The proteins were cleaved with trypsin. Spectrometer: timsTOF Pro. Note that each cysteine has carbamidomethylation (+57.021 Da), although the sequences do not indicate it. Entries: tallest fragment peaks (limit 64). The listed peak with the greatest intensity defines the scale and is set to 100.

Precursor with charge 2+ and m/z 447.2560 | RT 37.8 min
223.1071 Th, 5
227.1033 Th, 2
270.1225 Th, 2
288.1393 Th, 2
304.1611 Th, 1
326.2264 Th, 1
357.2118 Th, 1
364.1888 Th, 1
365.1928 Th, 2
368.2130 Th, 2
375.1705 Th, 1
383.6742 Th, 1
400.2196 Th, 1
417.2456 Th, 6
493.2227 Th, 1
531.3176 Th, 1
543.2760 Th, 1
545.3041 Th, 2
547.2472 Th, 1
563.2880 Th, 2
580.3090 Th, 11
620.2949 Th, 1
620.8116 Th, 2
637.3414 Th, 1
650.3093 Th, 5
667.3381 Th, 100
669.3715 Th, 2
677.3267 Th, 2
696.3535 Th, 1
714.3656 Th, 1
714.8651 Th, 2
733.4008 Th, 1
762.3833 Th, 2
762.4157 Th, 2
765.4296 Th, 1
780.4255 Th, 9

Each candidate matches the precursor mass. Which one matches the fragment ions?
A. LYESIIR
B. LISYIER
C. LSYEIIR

B, namely LISYIER. Matched b and y ion counts: 2 for A, 5 for B and 3 for C.

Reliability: confident
Fragment annotation: 667.34 is y5 | 580.31 is y4 | 780.43 is y6 | 417.25 is y3 | 650.31 is y5-NH3 | 762.42 is y6-H2O | 563.29 is y4-NH3 | 304.16 is y2 | 364.19 is int. ISY | 400.22 is y3-NH3